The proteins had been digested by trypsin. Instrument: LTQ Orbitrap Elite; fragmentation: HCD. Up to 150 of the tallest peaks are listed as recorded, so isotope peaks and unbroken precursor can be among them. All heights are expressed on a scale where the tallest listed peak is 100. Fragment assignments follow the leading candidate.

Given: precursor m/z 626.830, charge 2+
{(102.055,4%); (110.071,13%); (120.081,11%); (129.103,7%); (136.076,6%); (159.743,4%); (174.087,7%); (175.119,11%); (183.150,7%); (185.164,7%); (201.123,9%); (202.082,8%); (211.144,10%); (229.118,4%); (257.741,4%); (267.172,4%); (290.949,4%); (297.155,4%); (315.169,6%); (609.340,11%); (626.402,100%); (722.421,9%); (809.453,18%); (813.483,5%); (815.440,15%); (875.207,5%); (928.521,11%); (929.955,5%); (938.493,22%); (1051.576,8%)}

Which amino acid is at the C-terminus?
Residue: arginine (R).

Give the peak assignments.
- 175.12: y1 +R
- 609.34: y5
- 722.42: y6 +I
- 809.45: y7 +S
- 938.49: y8 +E
- 1051.58: y9 +L
- 202.08: b2 +NS
- 315.17: b3 +L
- 297.16: b3-H2O
- 174.09: a2
- 201.12: SL internal
- 102.06: Imm-E
- 136.08: Imm-Y

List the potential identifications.
  NSLESIAYSLR (confidence 99%)